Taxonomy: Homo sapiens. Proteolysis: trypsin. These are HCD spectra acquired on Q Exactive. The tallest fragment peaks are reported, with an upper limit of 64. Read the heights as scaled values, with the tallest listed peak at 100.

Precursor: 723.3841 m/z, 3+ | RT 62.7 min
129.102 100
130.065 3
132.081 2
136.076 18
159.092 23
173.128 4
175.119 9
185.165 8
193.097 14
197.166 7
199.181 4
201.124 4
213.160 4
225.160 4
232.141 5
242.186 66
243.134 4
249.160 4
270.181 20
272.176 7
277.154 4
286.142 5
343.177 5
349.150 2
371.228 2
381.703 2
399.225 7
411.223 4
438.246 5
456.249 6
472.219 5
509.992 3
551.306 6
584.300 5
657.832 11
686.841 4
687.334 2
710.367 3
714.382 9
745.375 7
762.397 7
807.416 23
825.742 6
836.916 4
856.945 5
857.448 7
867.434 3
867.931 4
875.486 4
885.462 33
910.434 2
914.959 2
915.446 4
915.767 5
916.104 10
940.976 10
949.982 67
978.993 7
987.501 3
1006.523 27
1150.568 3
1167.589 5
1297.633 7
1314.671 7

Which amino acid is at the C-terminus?
R, that is, arginine.

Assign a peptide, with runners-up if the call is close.
  (+57.02)-VLEGVWIFYELPNYRGR (highly likely)

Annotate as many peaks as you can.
{"y1": 175.119, "y2": 232.141, "y4": 551.306, "y6": 762.397, "y6²⁺": 381.703, "y7": 875.486, "y7²⁺": 438.246, "y9": 1167.589, "y9²⁺": 584.300, "y10": 1314.671, "y10²⁺": 657.832, "y11²⁺": 714.382, "y12²⁺": 807.416, "y13²⁺": 856.945, "y14²⁺": 885.462, "y15²⁺": 949.982, "y16²⁺": 1006.523, "b2": 270.181, "b3": 399.225, "b4": 456.249, "y6-NH3": 745.375, "y8-NH3": 987.501, "y9-NH3": 1150.568, "y10-NH3": 1297.633, "y15-H2O²⁺": 940.976, "a1": 129.102, "a2": 242.186, "a3": 371.228, "int. LE": 243.134, "int. EGV": 286.142, "int. GVW": 343.177, "int. EGVW": 472.219, "imm(Y)": 136.076, "imm(W)": 159.092, "y13²⁺ iso1": 857.448}